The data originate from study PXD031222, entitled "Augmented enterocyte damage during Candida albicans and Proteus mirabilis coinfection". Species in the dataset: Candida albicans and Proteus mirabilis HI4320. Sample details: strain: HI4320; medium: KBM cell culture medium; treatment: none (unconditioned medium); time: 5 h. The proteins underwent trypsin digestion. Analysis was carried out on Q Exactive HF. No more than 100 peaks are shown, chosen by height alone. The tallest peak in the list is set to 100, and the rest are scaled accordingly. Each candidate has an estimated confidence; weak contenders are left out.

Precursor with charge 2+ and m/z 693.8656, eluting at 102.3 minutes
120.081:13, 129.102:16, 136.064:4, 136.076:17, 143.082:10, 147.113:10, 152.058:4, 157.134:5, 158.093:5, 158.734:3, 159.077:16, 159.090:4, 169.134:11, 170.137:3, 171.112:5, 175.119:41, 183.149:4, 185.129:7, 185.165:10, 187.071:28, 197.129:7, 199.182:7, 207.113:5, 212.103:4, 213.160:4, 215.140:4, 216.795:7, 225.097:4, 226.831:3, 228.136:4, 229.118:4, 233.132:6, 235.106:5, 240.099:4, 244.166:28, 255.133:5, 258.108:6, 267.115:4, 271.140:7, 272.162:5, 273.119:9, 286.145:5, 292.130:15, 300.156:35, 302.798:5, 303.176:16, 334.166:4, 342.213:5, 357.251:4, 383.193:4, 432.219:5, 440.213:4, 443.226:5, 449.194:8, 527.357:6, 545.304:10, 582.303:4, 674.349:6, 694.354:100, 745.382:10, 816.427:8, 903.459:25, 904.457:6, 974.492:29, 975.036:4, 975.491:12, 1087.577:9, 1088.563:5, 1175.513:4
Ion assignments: 175.119 y1 | 300.156 b3 | 974.492 y9 | 187.071 b2 | 903.459 y8 | 303.176 y2 | 159.077 a2 | 975.491 y9 isotope | 143.082 int AA | 745.382 y6 | 545.304 y4 | 1087.577 y10 | 816.427 y7 | 185.129 int AL | 674.349 y5 | 258.108 int EQ | 904.457 y8 isotope | 443.226 y8-H2O^2 | 432.219 y3 | 158.093 y1-NH3 | 272.162 a3 | 157.134 int AL-CO | 240.099 int EQ-H2O
Possible peptides:
1. DALLASAAELEQR, probability 99%
Mods: none
Precursor error: +1.1 ppm
Matched intensity: 43%
Backbone bonds with an ion: 11 of 12
Neutral mass: 1385.717 Da